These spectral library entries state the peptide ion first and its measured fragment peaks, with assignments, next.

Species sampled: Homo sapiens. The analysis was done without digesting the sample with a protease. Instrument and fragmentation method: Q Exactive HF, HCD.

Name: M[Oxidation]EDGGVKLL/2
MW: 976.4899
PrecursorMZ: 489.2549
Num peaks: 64
70.066 19
72.082 20 immonium V
74.061 19
84.045 16 immonium E-H2O
84.082 50 immonium K-NH3
86.097 96 immonium L/I
101.072 8
102.056 13 immonium E
104.054 4 immonium M
110.072 4
118.087 5
120.081 25
127.087 23
129.103 100
132.102 32 y1
136.076 8
141.066 4
158.069 6
159.077 8
166.087 5
167.082 4
167.118 13
173.093 5
175.091 19
185.093 11
185.129 8
187.072 9
197.166 5
203.086 11
213.088 8 b2-CH4SO
215.140 12
227.104 5
229.119 21
242.187 5
243.135 18
245.187 16 y2
249.091 16 a2
259.076 7 b2-H2O
277.086 12 b2
303.162 7
329.147 5 internal DGGV
373.282 11 y3
382.702 9
391.707 10
392.113 6 b3
393.699 5
418.997 7
421.198 5
425.223 5
429.710 31
438.716 5
455.300 5
457.255 11 prec-CH4SO²⁺
467.234 7
472.217 32
475.748 62
541.228 7 b6-CH4SO
570.327 6
577.231 4 a6
586.395 4 y6
605.225 5 b6
619.286 12
636.312 18
701.422 6 y7
Posterior probability: 99%

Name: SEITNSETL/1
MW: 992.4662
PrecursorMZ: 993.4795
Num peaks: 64
84.082 10
86.097 53 immonium L/I
102.056 9 immonium E
129.103 13
138.056 10
189.088 11 a2
197.129 10
199.072 10
202.083 37 internal NS
204.087 9
213.616 8
215.140 32 y2-H2O
216.099 32 internal TN
217.083 100 b2
233.150 19 y2
285.120 14 internal TNS-H2O
286.105 9
300.119 10 internal SET-H2O
302.172 8 a3
303.131 29 internal TNS
311.172 10 internal ITN-H2O
312.156 9
313.115 12 internal NSE-H2O
314.098 8
318.131 20 internal SET
326.172 14
329.183 12 internal ITN
330.167 52 b3
331.126 25 internal NSE
344.183 10 y3-H2O
369.142 7
387.152 10
395.194 9
396.152 8
397.137 18
413.204 39 b4-H2O
414.163 41
415.147 28
416.216 8 internal ITNS
431.215 54 b4
432.174 31 internal TNSE
465.199 9
482.225 11
483.214 7
484.169 9
498.183 11
500.236 8
509.236 8
510.221 13
515.211 11
516.194 12
527.248 24 b5-H2O
528.232 19 b5-NH3
533.222 11
545.258 25 b5
597.254 13
611.269 12
614.280 9 b6-H2O
615.264 9 b6-NH3
629.279 14
632.289 18 b6
646.307 13 y6-H2O
726.295 7
743.324 7 b7-H2O
Posterior probability: 99%